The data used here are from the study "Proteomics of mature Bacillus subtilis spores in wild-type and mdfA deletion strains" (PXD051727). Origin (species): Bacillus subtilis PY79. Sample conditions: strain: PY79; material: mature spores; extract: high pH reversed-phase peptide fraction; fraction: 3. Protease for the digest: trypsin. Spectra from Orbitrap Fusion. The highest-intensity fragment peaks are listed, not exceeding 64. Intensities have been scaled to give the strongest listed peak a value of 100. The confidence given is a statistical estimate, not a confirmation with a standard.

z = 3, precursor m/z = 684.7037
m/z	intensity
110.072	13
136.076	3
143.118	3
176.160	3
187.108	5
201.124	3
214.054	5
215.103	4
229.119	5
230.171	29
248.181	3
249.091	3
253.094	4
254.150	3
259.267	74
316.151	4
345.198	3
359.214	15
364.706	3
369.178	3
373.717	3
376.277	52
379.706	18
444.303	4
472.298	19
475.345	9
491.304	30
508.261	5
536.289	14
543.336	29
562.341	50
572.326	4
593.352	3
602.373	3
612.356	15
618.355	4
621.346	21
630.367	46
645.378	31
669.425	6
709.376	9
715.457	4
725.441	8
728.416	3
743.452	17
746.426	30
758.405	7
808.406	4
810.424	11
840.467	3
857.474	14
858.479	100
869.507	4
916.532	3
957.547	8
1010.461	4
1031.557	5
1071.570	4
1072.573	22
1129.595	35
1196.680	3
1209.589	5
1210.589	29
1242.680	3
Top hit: (tmt)-EIASIDVDGLTM(ox)ADK(tmt)
Posterior probability: 99%
Lower-ranked matches: nothing close
Modifications: a TMT 6/10/11-plex tag on the N-terminus, oxidation on M12 and a TMT 6/10/11-plex tag on K15
Elemental formula: C82[13C]8H152N18[15N]2O31S
Precursor error: +1.5 ppm
Share of listed intensity explained: 68%
Cleavages seen: 14 of 14
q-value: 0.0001
From protein: Stage V sporulation protein AF (spoVAF, P31845)
Neutral mass: 2051.089 Da
Explained peaks: 187.108 -> DV-CO internal, 201.124 -> SI internal, 215.103 -> DV internal, 229.119 -> ID internal, 230.171 -> cleaved tag, 249.091 -> TM(ox) internal, 316.151 -> SID internal, 359.214 -> b1, 376.277 -> y1, 444.303 -> a2, 472.298 -> b2, 491.304 -> y2, 543.336 -> b3, 562.341 -> y3, 602.373 -> a4, 612.356 -> b4-H2O, 630.367 -> b4, 645.378 -> y4-CH4SO, 709.376 -> y4, 715.457 -> a5, 725.441 -> b5-H2O, 743.452 -> b5, 746.426 -> y5-CH4SO, 810.424 -> y5, 840.467 -> b6-H2O, 858.479 -> b6, 916.532 -> y7-CH4SO, 957.547 -> b7, 1031.557 -> y8-CH4SO, 1072.573 -> b8, 1129.595 -> b9, 1242.680 -> b10